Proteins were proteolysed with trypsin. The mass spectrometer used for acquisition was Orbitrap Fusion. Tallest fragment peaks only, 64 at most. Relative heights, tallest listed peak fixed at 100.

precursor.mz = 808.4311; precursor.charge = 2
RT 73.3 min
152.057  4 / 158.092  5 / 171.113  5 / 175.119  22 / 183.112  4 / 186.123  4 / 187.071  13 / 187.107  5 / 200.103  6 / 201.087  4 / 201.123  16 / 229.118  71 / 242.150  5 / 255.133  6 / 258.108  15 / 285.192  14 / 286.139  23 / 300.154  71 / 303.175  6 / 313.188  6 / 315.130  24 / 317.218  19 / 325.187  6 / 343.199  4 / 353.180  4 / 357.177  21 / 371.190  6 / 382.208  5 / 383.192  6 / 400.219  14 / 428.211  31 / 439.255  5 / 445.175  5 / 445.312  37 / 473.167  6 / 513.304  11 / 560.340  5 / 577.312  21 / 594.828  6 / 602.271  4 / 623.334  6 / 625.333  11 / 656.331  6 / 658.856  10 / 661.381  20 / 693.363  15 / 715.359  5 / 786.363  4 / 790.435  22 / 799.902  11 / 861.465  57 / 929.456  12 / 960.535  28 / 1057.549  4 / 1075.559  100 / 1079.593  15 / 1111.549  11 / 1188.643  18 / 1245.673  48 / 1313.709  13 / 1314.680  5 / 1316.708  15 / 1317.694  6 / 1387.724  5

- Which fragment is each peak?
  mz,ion
317.218,y3 +GLK
445.312,y4 +K
560.340,y5 +D
661.381,y6 +T
790.435,y7 +E
861.465,y8 +A
960.535,y9 +V
1075.559,y10 +D
1188.643,y11 +I
594.828,y11++
1245.673,y12 +G
623.334,y12++
1316.708,y13 +A
658.856,y13++
1387.724,y14 +A
229.118,b2 +LD
300.154,b3 +A
371.190,b4 +A
428.211,b5 +G
656.331,b7 +ID
1057.549,y10-H2O
353.180,b4-H2O
201.123,a2
343.199,a4
400.219,a5
799.902,p-NH3++
171.113,GI internal
186.123,KG internal
187.071,DA internal
200.103,AAG internal
201.087,AE internal
242.150,AGI internal
258.108,DAA internal
286.139,GID internal
313.188,AAGI internal
315.130,DAAG internal
357.177,AGID internal

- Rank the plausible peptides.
  LDAAGIDVAETDKGLK [high]

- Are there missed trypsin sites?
  1 missed, following K13.

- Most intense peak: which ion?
  The peak at m/z 1075.559 is y10: the last 10 residues (DVAETDKGLK), charge 1+.

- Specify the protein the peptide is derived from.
  UDP-N-acetylglucosamine 1-carboxyvinyltransferase (murA, Q5LL90, Ruegeria pomeroyi), residues 269 to 284.

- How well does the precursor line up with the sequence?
  The m/z calculates to 808.4305, so the error is +0.7 ppm.